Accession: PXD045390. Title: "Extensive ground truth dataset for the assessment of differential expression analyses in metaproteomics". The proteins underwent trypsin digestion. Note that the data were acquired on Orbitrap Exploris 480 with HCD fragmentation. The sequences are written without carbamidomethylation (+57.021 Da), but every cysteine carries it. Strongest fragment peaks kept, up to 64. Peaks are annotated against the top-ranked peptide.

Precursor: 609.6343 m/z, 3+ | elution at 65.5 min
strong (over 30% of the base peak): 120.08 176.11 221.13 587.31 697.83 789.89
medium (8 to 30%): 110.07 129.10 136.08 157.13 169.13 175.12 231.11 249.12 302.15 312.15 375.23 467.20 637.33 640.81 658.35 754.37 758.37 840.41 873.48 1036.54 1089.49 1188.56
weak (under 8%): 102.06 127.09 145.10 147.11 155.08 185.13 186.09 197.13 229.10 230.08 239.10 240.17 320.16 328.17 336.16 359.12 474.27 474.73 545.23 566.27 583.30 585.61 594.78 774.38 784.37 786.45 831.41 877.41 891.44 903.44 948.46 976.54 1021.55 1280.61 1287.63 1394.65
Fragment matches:
175.12 y1 +R
375.23 y3 +VT
587.31 y5 +PD
658.35 y6 +A
786.45 y7 +K
873.48 y8 +S
1036.54 y9 +Y
583.30 y10(2+) +E
1280.61 y11 +D
640.81 y11(2+)
1394.65 y12 +N
697.83 y12(2+)
754.37 y13(2+) +I
789.89 y14(2+) +A
840.41 y15(2+) +T
249.12 b2 +FT
320.16 b3 +A
831.41 y15-H2O(2+)
231.11 b2-H2O
302.15 b3-H2O
221.13 a2
157.13 int(AI-CO)
185.13 int(AI)
230.08 int(ND)
312.15 int(PDV)
359.12 int(NDE)
102.06 immonium E
120.08 immonium F
136.08 immonium Y
Likeliest peptide: FTAINDEYSKAPDVTR (confidence 0.99)
Modified residues: none; Calculated monoisotopic mass: 1825.8846 Da; Precursor mass error: -2.0 ppm; Bond coverage: 13 of 15; Neutral mass: 1825.881 Da; Residues the ladder does not order: P12-D13, V14-T15